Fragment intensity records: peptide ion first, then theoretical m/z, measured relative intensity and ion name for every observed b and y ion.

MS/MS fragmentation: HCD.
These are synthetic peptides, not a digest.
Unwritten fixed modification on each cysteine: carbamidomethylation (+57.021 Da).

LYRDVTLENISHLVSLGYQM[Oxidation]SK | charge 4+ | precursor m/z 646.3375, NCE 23
365.165 <0.29> [y6^2]
421.707 <0.14> [y7^2]
509.239 <0.29> [y4]
580.981 <0.14> [b15^3]
609.330 <0.14> [b10^2]
672.302 <0.43> [y5]
683.345 <0.29> [y12^2]
729.324 <1.00> [y6]
739.887 <0.14> [y13^2]
748.399 <0.29> [b6]
777.917 <0.43> [b13^2]
796.909 <0.43> [y14^2]
827.452 <0.43> [b14^2]
861.430 <0.57> [y15^2]
870.968 <0.86> [b15^2]
929.440 <0.29> [y8]
956.020 <0.29> [b17^2]

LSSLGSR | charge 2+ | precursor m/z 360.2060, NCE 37
175.119 <0.60> [y1]
201.123 <0.24> [b2]
262.151 <0.06> [y2]
319.172 <0.65> [y3]
432.257 <0.27> [y4]
519.289 <0.69> [y5]
606.321 <1.00> [y6]

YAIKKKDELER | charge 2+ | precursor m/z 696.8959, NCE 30
175.119 <0.18> [y1]
235.108 <0.49> [b2]
348.192 <0.14> [b3]
417.246 <0.10> [y3]
459.256 <0.12> [y7^2]
476.287 <0.05> [b4]
523.304 <0.63> [y8^2]
546.288 <0.35> [y4]
579.846 <0.65> [y9^2]
604.382 <0.13> [b5]
615.364 <0.32> [y10^2]
661.315 <0.27> [y5]
732.477 <0.05> [b6]
789.410 <0.78> [y6]
847.504 <0.15> [b7]
917.505 <1.00> [y7]
976.546 <0.04> [b8]
1045.600 <0.48> [y8]
1158.684 <0.07> [y9]
1218.673 <0.09> [b10]

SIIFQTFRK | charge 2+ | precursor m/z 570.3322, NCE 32
201.123 <0.50> [b2]
314.207 <0.15> [b3]
340.198 <0.04> [y5^2]
413.732 <0.21> [y6^2]
450.282 <0.04> [y3]
470.274 <0.34> [y7^2]
551.330 <0.25> [y4]
679.389 <0.51> [y5]
826.457 <1.00> [y6]
939.541 <0.60> [y7]

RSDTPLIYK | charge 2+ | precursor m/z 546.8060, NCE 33
147.113 <0.39> [y1]
279.138 <0.10> [b5^2]
310.176 <0.57> [y2]
335.680 <0.03> [b6^2]
359.167 <0.17> [b3]
423.260 <0.07> [y3]
460.215 <0.23> [b4]
557.268 <0.02> [b5]
633.397 <0.02> [y5]
670.352 <1.00> [b6]
734.445 <0.03> [y6]
783.436 <0.89> [b7]
946.499 <0.18> [b8]

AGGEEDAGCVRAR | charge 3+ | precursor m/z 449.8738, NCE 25
129.066 <0.16> [b2]
175.119 <0.01> [y1]
186.087 <0.07> [b3]
315.130 <0.04> [b4]
359.693 <0.09> [y6^2]
395.211 <0.31> [y7^2]
452.725 <0.39> [y8^2]
517.246 <0.78> [y9^2]
581.767 <0.19> [y10^2]
610.278 <0.88> [y11^2]
630.237 <0.02> [b7]
638.789 <1.00> [y12^2]

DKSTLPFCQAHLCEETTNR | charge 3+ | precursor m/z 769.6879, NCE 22
244.129 <0.12> [b2]
331.161 <0.04> [b3]
432.209 <0.03> [b4]
491.257 <0.02> [y4]
511.732 <0.01> [y8^2]
545.293 <0.20> [b5]
580.262 <0.03> [y9^2]
615.780 <0.01> [y10^2]
620.300 <0.01> [y5]
643.303 <0.04> [b11^2]
699.845 <0.02> [b12^2]
749.342 <0.03> [y6]
759.825 <0.04> [y12^2]
779.861 <0.01> [b13^2]
833.359 <0.03> [y13^2]
881.885 <1.00> [y14^2]
909.373 <0.06> [y7]
938.427 <0.13> [y15^2]
988.951 <0.14> [y16^2]
1022.457 <0.04> [y8]
1032.467 <0.40> [y17^2]
1159.516 <0.02> [y9]

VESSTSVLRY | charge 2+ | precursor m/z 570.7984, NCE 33
182.081 <0.03> [y1]
229.118 <0.42> [b2]
316.150 <0.04> [b3]
338.182 <0.05> [y2]
451.266 <0.10> [y3]
550.335 <0.08> [y4]
637.367 <0.23> [y5]
738.414 <0.19> [y6]
825.446 <0.19> [y7]
912.479 <1.00> [y8]
1041.521 <0.18> [y9]

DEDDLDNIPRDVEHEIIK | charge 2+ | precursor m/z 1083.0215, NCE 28
373.281 <0.11> [y3]
502.324 <0.07> [y4]
639.382 <0.11> [y5]
731.904 <0.43> [y12^2]
832.363 <0.11> [b14^2]
845.960 <0.29> [y14^2]
896.885 <0.75> [b15^2]
903.473 <0.29> [y15^2]
930.369 <0.07> [b8]
953.427 <1.00> [b16^2]
960.987 <0.07> [y16^2]
1009.969 <0.68> [b17^2]
1025.508 <0.21> [y17^2]
1235.674 <0.11> [y10]
1526.661 <0.07> [b13]

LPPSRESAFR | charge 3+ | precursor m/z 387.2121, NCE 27
175.119 <0.03> [y1]
211.144 <0.03> [b2]
426.720 <0.03> [y7^2]
475.246 <1.00> [y8^2]
523.773 <0.26> [y9^2]

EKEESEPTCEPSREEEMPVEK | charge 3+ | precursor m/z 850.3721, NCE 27
147.113 <0.11> [y1]
258.145 <0.17> [b2]
276.155 <0.11> [y2]
387.187 <0.17> [b3]
472.277 <0.17> [y4]
516.230 <0.06> [b4]
603.317 <0.06> [y5]
665.819 <0.11> [y11^2]
732.305 <0.06> [b6]
810.356 <0.06> [y13^2]
909.406 <1.00> [y15^2]
973.927 <0.28> [y16^2]
1017.443 <0.44> [y17^2]
1039.420 <0.11> [b17^2]
1081.964 <0.33> [y18^2]
1137.480 <0.17> [b19^2]
1146.486 <0.67> [y19^2]
1202.002 <0.06> [b20^2]

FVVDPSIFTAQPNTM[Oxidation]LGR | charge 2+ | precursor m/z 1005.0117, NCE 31
175.119 <0.05> [y1]
232.140 <0.07> [y2]
247.144 <0.77> [b2]
345.224 <0.05> [y3]
346.213 <0.09> [b3]
461.239 <0.22> [b4]
492.260 <0.03> [y4]
558.292 <0.02> [b5]
593.308 <0.06> [y5]
626.311 <0.02> [y11^2]
645.324 <0.06> [b6]
707.350 <0.05> [y6]
758.408 <0.06> [b7]
774.896 <0.07> [y14^2]
804.403 <1.00> [y7]
832.409 <0.01> [y15^2]
905.477 <0.03> [b8]
932.462 <0.29> [y8]
1003.499 <0.29> [y9]
1006.524 <0.02> [b9]
1077.562 <0.01> [b10]
1104.547 <0.43> [y10]
1205.620 <0.02> [b11]
1251.615 <0.68> [y11]
1364.699 <0.10> [y12]
1451.731 <0.08> [y13]
1548.784 <0.34> [y14]
1663.811 <0.08> [y15]
1664.799 <0.06> [b15]
1762.879 <0.04> [y16]

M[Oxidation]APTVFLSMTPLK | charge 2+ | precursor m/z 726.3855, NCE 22
147.113 <0.01> [y1]
219.080 <0.39> [b2]
316.133 <0.02> [b3]
357.250 <0.08> [y3]
417.180 <0.03> [b4]
458.297 <0.06> [y4]
516.249 <0.08> [b5]
589.338 <0.03> [y5]
617.349 <1.00> [y11^2]
652.868 <0.01> [y12^2]
663.317 <0.05> [b6]
676.370 <0.10> [y6]
776.401 <0.04> [b7]
789.454 <0.08> [y7]
936.522 <0.26> [y8]
994.474 <0.02> [b9]
1035.591 <0.07> [y9]
1095.521 <0.04> [b10]
1136.638 <0.03> [y10]
1233.691 <0.68> [y11]
1304.728 <0.03> [y12]

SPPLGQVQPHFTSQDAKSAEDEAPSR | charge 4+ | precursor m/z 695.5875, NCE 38
175.119 <0.14> [y1]
185.092 <0.53> [b2]
262.151 <0.02> [y2]
282.145 <0.21> [b3]
359.204 <0.31> [y3]
395.229 <0.04> [b4]
430.241 <0.49> [y4]
545.262 <0.10> [y10^2]
559.283 <0.63> [y5]
580.781 <0.06> [y11^2]
638.294 <0.03> [y12^2]
658.305 <0.02> [y18^3]
674.310 <0.34> [y6]
745.840 <0.07> [y14^2]
795.707 <0.03> [y22^3]
796.363 <0.10> [y15^2]
803.353 <0.29> [y7]
865.753 <0.02> [y24^3]
869.898 <0.13> [y16^2]
874.390 <0.41> [y8]
938.427 <0.15> [y17^2]
961.422 <1.00> [y9]
986.953 <0.25> [y18^2]
1089.517 <0.17> [y10]
1100.517 <0.02> [y20^2]
1160.554 <0.23> [y11]
1193.057 <0.04> [y22^2]
1275.581 <0.13> [y12]
1403.640 <0.04> [y13]
1490.672 <0.10> [y14]
1591.719 <0.11> [y15]
1738.788 <0.07> [y16]